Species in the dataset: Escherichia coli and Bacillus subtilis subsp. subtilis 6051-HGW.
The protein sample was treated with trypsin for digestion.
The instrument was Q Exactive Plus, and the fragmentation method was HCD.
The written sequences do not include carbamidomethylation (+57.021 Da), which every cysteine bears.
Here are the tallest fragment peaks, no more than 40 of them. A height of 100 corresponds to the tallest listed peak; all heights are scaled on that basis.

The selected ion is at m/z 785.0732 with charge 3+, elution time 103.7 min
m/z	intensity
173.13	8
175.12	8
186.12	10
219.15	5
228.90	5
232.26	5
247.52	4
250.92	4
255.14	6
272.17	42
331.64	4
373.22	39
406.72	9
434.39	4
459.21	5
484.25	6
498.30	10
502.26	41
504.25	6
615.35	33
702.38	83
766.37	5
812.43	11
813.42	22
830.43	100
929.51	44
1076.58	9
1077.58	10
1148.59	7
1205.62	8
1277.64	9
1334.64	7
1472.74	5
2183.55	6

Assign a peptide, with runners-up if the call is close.
  GKNVVGTYSIEEFVQSLETPR, 0.99

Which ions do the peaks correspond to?
175.12	y(1)
186.12	b(2)
255.14	y(2)-NH3
272.17	y(2)
373.22	y(3)
406.72	y(7)-H2O++
459.21	int. SIEE
484.25	y(4)-H2O
498.30	b(5)
502.26	y(4)
615.35	y(5)
702.38	y(6)
812.43	y(7)-H2O
813.42	y(7)-NH3
830.43	y(7)
929.51	y(8)
1076.58	y(9)
1077.58	y(9) isotope
1148.59	b(11)
1205.62	y(10)
1277.64	b(12)
1334.64	y(11)

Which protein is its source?
6-phosphogluconate dehydrogenase, NADP(+)-dependent, decarboxylating (gndA, P80859, Bacillus subtilis), residues 48 to 68.

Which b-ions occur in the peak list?
b2, b5, b11 and b12.

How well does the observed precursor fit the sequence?
Compared with the calculated m/z (785.0727), the error amounts to +0.7 ppm.